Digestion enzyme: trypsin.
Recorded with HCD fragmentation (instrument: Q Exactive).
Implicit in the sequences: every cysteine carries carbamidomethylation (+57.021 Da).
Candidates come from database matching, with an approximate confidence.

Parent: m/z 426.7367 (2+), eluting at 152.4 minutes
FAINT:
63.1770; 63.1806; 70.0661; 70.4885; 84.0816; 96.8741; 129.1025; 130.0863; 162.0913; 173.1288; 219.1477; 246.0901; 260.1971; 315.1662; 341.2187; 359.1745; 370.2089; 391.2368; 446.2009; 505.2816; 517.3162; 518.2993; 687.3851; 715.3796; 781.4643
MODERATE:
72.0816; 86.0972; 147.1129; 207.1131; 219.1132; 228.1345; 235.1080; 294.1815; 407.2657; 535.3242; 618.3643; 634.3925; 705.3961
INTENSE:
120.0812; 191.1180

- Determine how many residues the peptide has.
  The peptide has 7 residues.

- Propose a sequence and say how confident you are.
  FSLNMLK (confidence 99%)

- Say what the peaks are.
  147.11 y1; 260.20 y2; 391.24 y3; 505.28 y4; 618.36 y5; 705.40 y6; 235.11 b2; 129.10 y1-H2O; 130.09 y1-NH3; 687.39 y6-H2O; 207.11 a2; 228.13 LN internal; 246.09 NM internal; 315.17 SLN internal; 359.17 LNM internal; 84.08 immonium K-NH3; 86.10 immonium L/I; 120.08 immonium F
Probable second peptide in the scan: AFVQLFK, charge 2, m/z 426.75; its peaks: 219.11 b2; 294.18 y2; 407.27 y3; 535.32 y4; 634.39 y5; 781.46 y6